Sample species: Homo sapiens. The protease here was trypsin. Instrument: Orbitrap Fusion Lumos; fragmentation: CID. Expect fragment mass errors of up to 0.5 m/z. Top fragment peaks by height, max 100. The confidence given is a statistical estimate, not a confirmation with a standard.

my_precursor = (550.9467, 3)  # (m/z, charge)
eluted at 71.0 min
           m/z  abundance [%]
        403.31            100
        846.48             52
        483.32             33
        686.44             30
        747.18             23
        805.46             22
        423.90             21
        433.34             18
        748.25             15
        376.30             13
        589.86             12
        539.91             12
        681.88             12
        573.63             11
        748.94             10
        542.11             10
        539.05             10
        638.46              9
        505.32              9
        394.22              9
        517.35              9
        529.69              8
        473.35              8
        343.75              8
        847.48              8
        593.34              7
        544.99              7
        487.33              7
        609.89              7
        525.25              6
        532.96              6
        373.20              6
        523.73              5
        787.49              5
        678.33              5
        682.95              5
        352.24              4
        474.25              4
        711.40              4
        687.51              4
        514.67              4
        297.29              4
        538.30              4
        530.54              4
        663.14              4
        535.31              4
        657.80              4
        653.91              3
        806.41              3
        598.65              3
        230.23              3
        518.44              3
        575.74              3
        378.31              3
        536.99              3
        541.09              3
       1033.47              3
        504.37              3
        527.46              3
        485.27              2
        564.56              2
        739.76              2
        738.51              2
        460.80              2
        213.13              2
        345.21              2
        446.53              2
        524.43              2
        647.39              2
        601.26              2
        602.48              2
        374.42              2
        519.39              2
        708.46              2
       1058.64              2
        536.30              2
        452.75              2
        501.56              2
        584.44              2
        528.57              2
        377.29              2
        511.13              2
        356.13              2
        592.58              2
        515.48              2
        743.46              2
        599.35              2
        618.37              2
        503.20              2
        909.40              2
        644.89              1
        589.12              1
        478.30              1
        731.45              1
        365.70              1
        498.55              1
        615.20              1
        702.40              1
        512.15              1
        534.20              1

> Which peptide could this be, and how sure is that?
[TMT6plex]-DDILC[Carbamidomethyl]PDC[Carbamidomethyl]GK[TMT6plex] [99%]

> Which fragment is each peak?
b1 (345.21); y1 (376.30); y1 13C (377.29); y5-H2O 2+ (394.22); y5 2+ (403.31); b5 2+ (423.90); y2 (433.34); y6 2+ (483.32); b7 2+ (529.69); y7 2+ (539.91); y3 (593.34); b8 2+ (609.89); b9 2+ (638.46); y9 2+ (653.91); b4 (686.44); b4 13C (687.51); y5 (805.46); y5 13C (806.41); b5 (846.48); b5 13C (847.48)

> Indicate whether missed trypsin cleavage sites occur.
No.

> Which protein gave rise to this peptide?
Four and a half LIM domains protein 2 (FHL2, Q14192), residues 268 to 277.

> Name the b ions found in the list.
b1, b4, b5, b7, b8 and b9.

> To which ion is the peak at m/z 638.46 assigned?
The m/z 638.46 peak is b9 2+, meaning the first 9 residues (DDILCPDCG), charge 2+.